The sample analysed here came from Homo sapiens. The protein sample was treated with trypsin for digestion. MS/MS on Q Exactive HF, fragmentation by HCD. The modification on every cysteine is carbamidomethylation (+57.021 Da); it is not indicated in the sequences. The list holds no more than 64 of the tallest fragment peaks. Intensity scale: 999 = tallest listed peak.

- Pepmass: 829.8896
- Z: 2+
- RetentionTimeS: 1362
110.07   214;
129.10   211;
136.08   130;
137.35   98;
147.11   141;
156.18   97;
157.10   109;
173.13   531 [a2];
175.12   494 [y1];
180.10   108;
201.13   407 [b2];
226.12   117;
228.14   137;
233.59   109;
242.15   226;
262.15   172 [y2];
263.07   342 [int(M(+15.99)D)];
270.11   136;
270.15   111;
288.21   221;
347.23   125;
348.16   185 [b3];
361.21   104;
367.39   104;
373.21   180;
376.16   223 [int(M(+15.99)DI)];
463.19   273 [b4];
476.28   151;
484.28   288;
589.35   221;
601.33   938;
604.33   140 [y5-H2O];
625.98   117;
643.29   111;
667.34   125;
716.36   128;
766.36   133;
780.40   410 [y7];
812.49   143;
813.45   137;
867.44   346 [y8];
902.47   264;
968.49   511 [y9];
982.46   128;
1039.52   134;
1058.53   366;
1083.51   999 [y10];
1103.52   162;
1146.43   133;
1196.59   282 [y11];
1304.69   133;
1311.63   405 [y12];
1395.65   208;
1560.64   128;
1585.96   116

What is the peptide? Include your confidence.
TVM(+15.99)DIDTSGTFNVSR
Certainty: 0.99
Not ruled out: none

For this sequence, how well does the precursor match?
The calculated m/z equals 829.8882; accordingly, the error equals +1.7 ppm.

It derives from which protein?
Peroxisomal 2,4-dienoyl-CoA reductase [(3E)-enoyl-CoA-producing] (DECR2, Q9NUI1), residues 132 to 146.

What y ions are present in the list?
y1, y2, y7, y8, y9, y10, y11 and y12.

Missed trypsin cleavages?
No missed cleavages.